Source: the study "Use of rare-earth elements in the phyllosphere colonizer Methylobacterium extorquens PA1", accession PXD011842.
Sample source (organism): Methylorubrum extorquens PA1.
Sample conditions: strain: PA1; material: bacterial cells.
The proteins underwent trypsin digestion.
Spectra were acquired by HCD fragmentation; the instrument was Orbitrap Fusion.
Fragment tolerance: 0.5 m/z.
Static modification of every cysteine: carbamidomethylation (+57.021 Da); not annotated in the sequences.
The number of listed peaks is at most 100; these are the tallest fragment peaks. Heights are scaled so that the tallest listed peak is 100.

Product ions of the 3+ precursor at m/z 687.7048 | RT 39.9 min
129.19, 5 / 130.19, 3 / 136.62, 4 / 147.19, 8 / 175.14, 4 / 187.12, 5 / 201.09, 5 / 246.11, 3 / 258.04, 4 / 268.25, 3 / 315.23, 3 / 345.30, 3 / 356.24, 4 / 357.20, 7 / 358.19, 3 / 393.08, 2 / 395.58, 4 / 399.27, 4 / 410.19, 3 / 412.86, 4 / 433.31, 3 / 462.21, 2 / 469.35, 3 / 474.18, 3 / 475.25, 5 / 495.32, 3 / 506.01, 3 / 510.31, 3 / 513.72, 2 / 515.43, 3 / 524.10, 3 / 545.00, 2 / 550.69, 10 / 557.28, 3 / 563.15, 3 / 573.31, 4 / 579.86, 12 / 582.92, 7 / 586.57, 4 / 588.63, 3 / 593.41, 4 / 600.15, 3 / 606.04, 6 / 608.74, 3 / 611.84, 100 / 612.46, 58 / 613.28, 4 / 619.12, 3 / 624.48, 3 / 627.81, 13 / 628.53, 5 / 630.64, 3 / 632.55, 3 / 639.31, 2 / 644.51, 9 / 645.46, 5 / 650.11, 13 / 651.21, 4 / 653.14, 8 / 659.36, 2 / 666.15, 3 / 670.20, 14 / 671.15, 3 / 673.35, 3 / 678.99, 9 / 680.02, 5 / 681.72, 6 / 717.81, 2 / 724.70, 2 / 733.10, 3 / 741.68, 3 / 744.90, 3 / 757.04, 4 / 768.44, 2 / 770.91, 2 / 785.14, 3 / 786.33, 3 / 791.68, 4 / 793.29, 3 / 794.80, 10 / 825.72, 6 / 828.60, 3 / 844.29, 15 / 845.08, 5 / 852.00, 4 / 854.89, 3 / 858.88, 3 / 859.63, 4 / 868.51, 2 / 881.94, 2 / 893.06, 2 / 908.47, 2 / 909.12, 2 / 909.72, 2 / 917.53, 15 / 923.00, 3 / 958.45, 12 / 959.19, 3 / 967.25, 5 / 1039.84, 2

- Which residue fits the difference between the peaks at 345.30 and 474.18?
  Observed 128.88, residue mass 129.04, matched to glutamate (E).

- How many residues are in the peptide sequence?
  18 residues in total.

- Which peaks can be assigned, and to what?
  147.19: y1 +K, 246.11: y2 +V, 345.30: y3 +V, 474.18: y4 +E, 844.29: y7 +VRD, 627.81: y11^2+, 550.69: y14^3+ +HEK, 611.84: y16^3+ +PS, 678.99: b6, 794.80: b14^2+, 958.45: b17^2+ +EVV, 650.11: y17^3+ or b12-18^2+, 680.02: b6 isotope

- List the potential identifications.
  {"IDPSHEKPLAEVRDEVVK": "secure"}